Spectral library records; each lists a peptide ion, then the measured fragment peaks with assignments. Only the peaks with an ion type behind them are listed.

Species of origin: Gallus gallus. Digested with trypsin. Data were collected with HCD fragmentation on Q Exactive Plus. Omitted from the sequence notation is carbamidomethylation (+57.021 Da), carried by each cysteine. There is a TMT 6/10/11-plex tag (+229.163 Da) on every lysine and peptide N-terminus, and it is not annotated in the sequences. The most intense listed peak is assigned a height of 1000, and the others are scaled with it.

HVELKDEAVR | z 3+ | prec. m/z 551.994
(110.071,229) H immonium,
(112.087,95) R-NH3 immonium,
(158.092,190) y1-NH3,
(175.119,814) y1,
(230.169,1000) cleaved tag,
(257.159,68) y2-NH3,
(298.173,126) b3(2+),
(339.235,105) a1,
(345.223,203) y3,
(367.228,296) b1,
(466.299,127) b2,
(474.265,629) y4,
(530.323,272) y7(2+),
(533.342,118) b5(2+),
(590.857,570) b6(2+),
(594.841,244) y8(2+),
(644.374,321) y9(2+),
(655.381,414) b7(2+),
(690.895,471) b8(2+),
(715.416,92) int(ELKD),
(740.422,317) b9(2+),
(1188.672,104) y8
Reliability: 99%

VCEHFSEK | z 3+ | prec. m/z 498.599
(102.055,66) E immonium,
(110.071,1000) H immonium,
(120.081,399) F immonium,
(133.042,18) C(cam) immonium,
(230.170,214) cleaved tag,
(257.139,22) int(HF-CO),
(285.134,16) int(HF),
(301.243,33) a1,
(329.237,82) b1,
(369.184,20) b4-H2O(2+),
(376.275,217) y1,
(378.188,446) b4(2+),
(438.744,34) y5(2+),
(451.724,36) b5(2+),
(461.273,22) a2,
(486.235,36) b6-H2O(2+),
(487.305,20) y2-H2O,
(489.268,173) b2,
(492.594,54) p-H2O(3+),
(495.235,27) b6(2+),
(505.317,176) y2,
(559.760,16) b7(2+),
(574.340,35) y3-H2O,
(583.280,23) y7(2+),
(590.316,224) a3,
(592.349,634) y3,
(618.310,605) b3,
(721.404,29) y4-H2O,
(727.375,71) a4,
(739.417,310) y4,
(755.367,149) b4,
(876.473,20) y5
Reliability: 99%

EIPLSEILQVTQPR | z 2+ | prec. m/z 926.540
(230.170,180) cleaved tag,
(242.149,52) int(LQ),
(255.145,109) y2-NH3,
(272.172,76) y2,
(331.217,242) a1,
(359.212,970) b1,
(400.232,42) y3,
(427.216,37) int(PLSE),
(444.301,323) a2,
(472.297,636) b2,
(682.430,65) b4,
(728.406,58) y6,
(769.473,52) b5,
(898.510,160) b6,
(917.529,54) p-H2O(2+),
(954.571,90) y8,
(1011.588,94) b7,
(1083.628,46) y9,
(1124.677,76) b8,
(1170.659,146) y10,
(1252.724,44) b9,
(1283.722,54) y11,
(1380.783,1000) y12,
(1493.861,164) y13
Reliability: 99%

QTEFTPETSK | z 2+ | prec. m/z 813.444
(230.170,1000) cleaved tag,
(330.233,184) a1,
(358.228,514) b1,
(376.276,210) y1,
(459.272,174) b2,
(463.307,186) y2,
(564.355,323) y3,
(588.316,480) b3,
(735.386,412) b4,
(790.448,964) y5,
(804.438,310) p-H2O(2+),
(819.410,66) b5-NH3,
(836.432,440) b5,
(891.499,218) y6,
(1038.564,267) y7,
(1250.615,72) b9,
(1268.653,295) y9
Reliability: 99%

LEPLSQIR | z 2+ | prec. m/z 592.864
(101.071,70) Q immonium,
(102.055,52) E immonium,
(112.087,100) R-NH3 immonium,
(158.092,176) y1-NH3,
(175.119,682) y1,
(216.097,56) int(SQ),
(230.170,1000) cleaved tag,
(271.174,113) y2-NH3,
(288.202,84) y2,
(315.259,209) a1,
(329.184,62) int(LSQ),
(343.253,318) b1,
(426.236,79) int(PLSQ),
(444.303,130) a2,
(472.296,598) b2,
(486.262,57) y4-NH3,
(569.348,113) b3,
(583.854,107) p-H2O(2+),
(584.347,60) p-NH3(2+),
(654.442,66) a4,
(682.435,253) b4,
(696.401,97) y6-NH3,
(713.431,784) y6,
(751.458,133) b5-H2O,
(769.465,204) b5,
(824.465,70) y7-H2O,
(842.470,280) y7,
(897.522,330) b6
Reliability: 99%